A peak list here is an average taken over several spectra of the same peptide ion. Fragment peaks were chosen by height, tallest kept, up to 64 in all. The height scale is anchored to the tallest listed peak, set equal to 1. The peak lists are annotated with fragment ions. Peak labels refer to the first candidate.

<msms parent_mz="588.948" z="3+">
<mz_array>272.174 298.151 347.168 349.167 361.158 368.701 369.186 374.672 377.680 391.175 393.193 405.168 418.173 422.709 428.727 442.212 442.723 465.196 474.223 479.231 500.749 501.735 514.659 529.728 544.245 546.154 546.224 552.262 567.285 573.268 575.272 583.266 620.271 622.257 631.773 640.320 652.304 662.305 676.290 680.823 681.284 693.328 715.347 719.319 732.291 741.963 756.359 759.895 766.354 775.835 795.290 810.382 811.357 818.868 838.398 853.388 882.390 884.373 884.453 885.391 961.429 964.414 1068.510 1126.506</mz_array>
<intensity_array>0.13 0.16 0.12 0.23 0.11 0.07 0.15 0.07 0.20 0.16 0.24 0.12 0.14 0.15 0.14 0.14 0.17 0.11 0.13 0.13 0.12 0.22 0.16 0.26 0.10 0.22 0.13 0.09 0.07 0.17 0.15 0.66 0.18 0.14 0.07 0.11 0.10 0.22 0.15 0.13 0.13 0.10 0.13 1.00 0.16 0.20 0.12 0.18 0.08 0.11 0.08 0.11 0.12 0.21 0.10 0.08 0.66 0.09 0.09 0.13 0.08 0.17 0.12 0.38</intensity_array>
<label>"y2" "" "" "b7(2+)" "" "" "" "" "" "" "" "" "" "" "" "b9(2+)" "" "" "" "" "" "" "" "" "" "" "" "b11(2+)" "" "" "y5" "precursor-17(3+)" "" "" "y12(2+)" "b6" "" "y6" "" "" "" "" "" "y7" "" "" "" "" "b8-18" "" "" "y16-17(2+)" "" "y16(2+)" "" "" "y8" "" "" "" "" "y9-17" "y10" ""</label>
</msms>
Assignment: KGGYPHGSVYGSSSEPR
P(correct): 99%
Also possible: nothing close
PTMs: none
Elemental formula: C76H113N23O26
Calculated mass: 1763.8227 Da
Bonds covered: 9 of 16
Residues whose order the peaks leave open: G2-P5, S8-V9, S13-E15, P16-R17

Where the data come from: The sample analysed here came from Zea mays. Fragmentation was carried out by CID.